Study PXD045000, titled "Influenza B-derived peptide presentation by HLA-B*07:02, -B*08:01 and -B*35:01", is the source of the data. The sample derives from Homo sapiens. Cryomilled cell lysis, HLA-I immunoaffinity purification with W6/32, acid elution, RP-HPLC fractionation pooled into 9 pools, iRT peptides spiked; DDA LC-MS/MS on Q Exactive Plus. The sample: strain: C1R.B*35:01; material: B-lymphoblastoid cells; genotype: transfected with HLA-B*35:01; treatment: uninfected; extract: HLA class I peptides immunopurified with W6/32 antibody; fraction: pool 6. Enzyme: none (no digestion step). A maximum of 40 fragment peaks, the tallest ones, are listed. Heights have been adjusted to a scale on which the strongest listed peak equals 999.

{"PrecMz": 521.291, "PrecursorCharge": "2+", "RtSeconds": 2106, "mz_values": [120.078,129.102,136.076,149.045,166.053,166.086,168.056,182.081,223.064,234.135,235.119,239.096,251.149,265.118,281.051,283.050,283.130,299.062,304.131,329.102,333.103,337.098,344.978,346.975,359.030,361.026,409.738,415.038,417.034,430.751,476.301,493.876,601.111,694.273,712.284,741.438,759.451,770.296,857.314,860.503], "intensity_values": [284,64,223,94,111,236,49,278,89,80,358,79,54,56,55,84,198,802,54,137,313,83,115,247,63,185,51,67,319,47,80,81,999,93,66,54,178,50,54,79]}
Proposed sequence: KPHLPSVTY
Estimated confidence: 0.90
Not ruled out: nothing close
Modified residues: none
Elemental formula: C49H76N12O13
Calculated monoisotopic mass: 1040.5655 Da
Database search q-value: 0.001
Protein: TATA-binding protein-associated factor 172 (BTAF1, O14981)
Position in protein: 1666-1674
Species: Homo sapiens
Precursor neutral mass: 1040.567 Da
Order not fixed by the main ion series: K1-L4, P5-V7
Fragment matches: 136.076 = Imm-Y; 182.081 = y1; 265.118 = y2-18; 283.130 = y2; 430.751 = b8^2; 476.301 = b4; 741.438 = b7-18; 759.451 = b7; 860.503 = b8